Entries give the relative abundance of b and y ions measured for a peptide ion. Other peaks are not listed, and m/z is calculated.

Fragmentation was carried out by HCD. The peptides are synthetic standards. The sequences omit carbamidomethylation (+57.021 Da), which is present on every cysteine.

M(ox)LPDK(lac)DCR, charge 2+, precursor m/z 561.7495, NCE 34
```text
175.119|100 (y1)
261.127|74 (b2)
358.180|9 (b3)
862.372|5 (y6)
975.456|4 (y7)
```

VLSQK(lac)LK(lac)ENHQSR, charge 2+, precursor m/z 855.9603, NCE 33
```text
175.119|11 (y1)
213.160|34 (b2)
262.151|21 (y2)
300.192|8 (b3)
390.210|26 (y3)
428.250|5 (b4)
527.268|27 (y4)
542.281|5 (y8^2+)
628.366|16 (b5)
641.311|49 (y5)
642.339|17 (y9^2+)
706.368|8 (y10^2+)
741.451|5 (b6)
749.884|50 (y11^2+)
770.354|56 (y6)
806.426|12 (y12^2+)
941.567|4 (b7)
970.470|98 (y7)
1083.554|100 (y8)
1283.670|63 (y9)
1321.711|4 (b10)
1411.729|14 (y10)
1498.761|41 (y11)
```

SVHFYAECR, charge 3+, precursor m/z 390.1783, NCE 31
```text
175.119|100 (y1)
187.108|23 (b2)
317.653|2 (b5^2+)
324.167|24 (b3)
335.150|80 (y2)
464.192|48 (y3)
471.235|46 (b4)
491.714|8 (y7^2+)
535.229|35 (y4)
541.248|1 (y8^2+)
634.298|35 (b5)
698.293|10 (y5)
705.336|15 (b6)
845.361|8 (y6)
```

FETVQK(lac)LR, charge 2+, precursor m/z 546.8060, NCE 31
```text
175.119|18 (y1)
277.118|53 (b2)
288.203|14 (y2)
308.692|3 (y4^2+)
358.227|4 (y5^2+)
378.166|17 (b3)
403.208|1 (b6^2+)
408.751|1 (y6^2+)
473.272|1 (y7^2+)
477.234|1 (b4)
488.319|22 (y3)
605.293|1 (b5)
616.378|65 (y4)
715.446|30 (y5)
805.409|1 (b6)
816.494|100 (y6)
945.536|14 (y7)
```

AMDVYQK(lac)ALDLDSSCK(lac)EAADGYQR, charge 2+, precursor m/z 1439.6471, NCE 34
```text
175.119|18 (y1)
203.085|9 (b2)
303.178|9 (y2)
318.112|44 (b3)
417.180|14 (b4)
466.241|3 (y3)
523.262|100 (y4)
580.244|6 (b5)
638.289|15 (y5)
708.302|4 (b6)
709.326|13 (y6)
780.363|25 (y7)
908.418|6 (b7)
909.406|11 (y8)
979.455|4 (b8)
1109.522|9 (y9)
```

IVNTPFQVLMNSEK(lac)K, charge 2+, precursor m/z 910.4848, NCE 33
```text
147.113|22 (y1)
213.160|54 (b2)
327.203|33 (b3)
347.229|31 (y2)
428.250|17 (b4)
476.271|6 (y3)
563.304|16 (y4)
677.346|28 (y5)
696.863|17 (y11^2+)
747.387|11 (y12^2+)
808.387|47 (y6)
921.471|56 (y7)
1020.539|34 (y8)
1148.598|24 (y9)
1295.666|23 (y10)
1392.719|100 (y11)
1493.767|10 (y12)
1607.810|11 (y13)
```

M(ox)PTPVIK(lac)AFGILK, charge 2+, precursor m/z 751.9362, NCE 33
```text
147.113|15 (y1)
245.095|100 (b2)
260.197|23 (y2)
346.143|25 (b3)
373.281|4 (y3)
424.766|1 (y7^2+)
428.236|2 (b7^2+)
430.302|15 (y4)
443.196|1 (b4)
463.754|2 (b8^2+)
481.308|4 (y8^2+)
537.289|1 (b9^2+)
542.264|4 (b5)
565.799|1 (b10^2+)
577.371|17 (y5)
579.368|22 (y10^2+)
629.892|4 (y11^2+)
648.408|28 (y6)
655.348|3 (b6)
678.419|1 (y12^2+)
848.524|36 (y7)
855.464|2 (b7)
926.502|3 (b8)
961.608|37 (y8)
1060.677|11 (y9)
1073.570|1 (b9)
1130.591|5 (b10)
1157.729|94 (y10)
1243.676|1 (b11)
1258.777|14 (y11)
1355.830|7 (y12)
```

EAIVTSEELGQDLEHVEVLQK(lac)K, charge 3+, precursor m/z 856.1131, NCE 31
```text
147.113|15 (y1)
201.087|100 (b2)
314.171|67 (b3)
347.229|35 (y2)
413.239|12 (b4)
475.287|13 (y3)
514.287|6 (b5)
526.809|2 (y8^2+)
588.372|14 (y4)
591.330|1 (y9^2+)
647.872|3 (y10^2+)
687.440|14 (y5)
705.385|3 (y11^2+)
730.362|1 (b7)
769.415|5 (y12^2+)
797.925|30 (y13^2+)
816.483|14 (y6)
826.394|1 (b15^2+)
854.467|18 (y14^2+)
859.404|2 (b8)
915.551|8 (y7)
918.989|15 (y15^2+)
983.510|11 (y16^2+)
1027.026|24 (y17^2+)
1046.526|4 (b19^2+)
1052.610|15 (y8)
1077.550|39 (y18^2+)
1110.555|1 (b20^2+)
1127.084|17 (y19^2+)
1181.652|12 (y9)
1183.626|2 (y20^2+)
1294.737|7 (y10)
1409.763|8 (y11)
1537.822|3 (y12)
1594.844|11 (y13)
1707.928|1 (y14)
1836.970|1 (y15)
```